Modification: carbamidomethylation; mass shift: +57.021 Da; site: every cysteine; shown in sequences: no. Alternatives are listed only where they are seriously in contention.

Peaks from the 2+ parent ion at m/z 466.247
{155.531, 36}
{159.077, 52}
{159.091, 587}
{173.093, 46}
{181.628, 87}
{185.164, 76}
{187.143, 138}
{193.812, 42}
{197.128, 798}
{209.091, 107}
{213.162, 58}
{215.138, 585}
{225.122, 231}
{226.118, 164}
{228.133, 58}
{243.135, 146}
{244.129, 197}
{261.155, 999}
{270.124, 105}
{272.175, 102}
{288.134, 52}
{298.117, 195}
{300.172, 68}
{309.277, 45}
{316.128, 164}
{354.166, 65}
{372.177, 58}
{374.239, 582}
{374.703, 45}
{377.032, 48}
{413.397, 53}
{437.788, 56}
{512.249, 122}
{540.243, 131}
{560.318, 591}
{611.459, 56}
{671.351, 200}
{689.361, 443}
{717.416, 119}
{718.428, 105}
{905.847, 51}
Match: ELEWINK
Assignment confidence: high, 95%
Modified residues: none; Calculated mass: 930.4811 Da; Backbone bonds with an ion: 4 of 6; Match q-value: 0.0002; Cleavage: one end was not made by the enzyme
Labelled peaks: y2 = 261.155, y3 = 374.239, y4 = 560.318, y5 = 689.361, b2 = 243.135, b3 = 372.177, y2-NH3 = 244.129, b2-H2O = 225.122, b3-H2O = 354.166, b4-H2O = 540.243, a2 = 215.138, internal-IN = 228.133, internal-WI-CO = 272.175, internal-EW-CO = 288.134, internal-EW-H2O = 298.117, internal-WI = 300.172, internal-EW = 316.128, imm. W = 159.091

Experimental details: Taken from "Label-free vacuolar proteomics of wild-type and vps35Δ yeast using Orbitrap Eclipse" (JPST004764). This sample is of Saccharomyces cerevisiae origin. Experimental condition: strain: BY4741; material: isolated vacuoles; genotype: wild type; time: stationary phase. Proteins were subjected to digestion with trypsin. Instrument: Orbitrap Eclipse; fragmentation: HCD.